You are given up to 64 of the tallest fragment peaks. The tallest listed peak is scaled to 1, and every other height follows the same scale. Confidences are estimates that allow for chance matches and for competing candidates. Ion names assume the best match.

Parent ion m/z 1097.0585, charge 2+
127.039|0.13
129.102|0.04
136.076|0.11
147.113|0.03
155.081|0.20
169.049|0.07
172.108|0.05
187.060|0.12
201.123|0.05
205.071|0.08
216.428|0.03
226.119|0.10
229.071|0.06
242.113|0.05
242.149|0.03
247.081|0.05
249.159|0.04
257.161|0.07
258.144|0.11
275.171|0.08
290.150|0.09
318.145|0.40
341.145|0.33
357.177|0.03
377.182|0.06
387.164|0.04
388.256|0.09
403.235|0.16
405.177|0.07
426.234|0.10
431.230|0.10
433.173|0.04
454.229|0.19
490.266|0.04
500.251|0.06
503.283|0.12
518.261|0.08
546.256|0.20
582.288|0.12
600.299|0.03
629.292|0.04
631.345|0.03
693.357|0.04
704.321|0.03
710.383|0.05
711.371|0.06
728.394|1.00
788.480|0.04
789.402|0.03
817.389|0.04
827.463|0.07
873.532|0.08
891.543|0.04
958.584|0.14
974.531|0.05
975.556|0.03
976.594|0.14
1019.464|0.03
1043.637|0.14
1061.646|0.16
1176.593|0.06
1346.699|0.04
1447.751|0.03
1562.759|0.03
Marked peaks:
y1 147.113
y2 275.171
y3 388.256
y4 503.283
y6 728.394
y7 827.463
y8 974.531
y10 1176.593
y12 1346.699
y13 1447.751
b2 201.123
b5 518.261
b6 631.345
y1-H2O 129.102
y2-H2O 257.161
y2-NH3 258.144
y6-H2O 710.383
y6-NH3 711.371
b5-H2O 500.251
a5 490.266
int. SPG 242.113
int. PGY 318.145
int. PQD 341.145
int. QDI 357.177
int. SPGY 405.177
int. PGYI 431.230
int. PQDI 454.229
int. PGYID 546.256
int. PQDIQ 582.288
imm. Y 136.076
Leading candidate: ISPGYIDTGLSDFVPQDIQK - 99%
Mass error: +1.1 ppm; Cleavages seen: 13 of 19; Observed mass: 2192.102 Da; Peptide ends: one end was not made by the enzyme

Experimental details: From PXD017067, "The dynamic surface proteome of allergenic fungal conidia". Conditions of this sample: organism: Alternaria alternata; material: resting conidia. The proteins had been digested by trypsin. Which instrument? Q Exactive.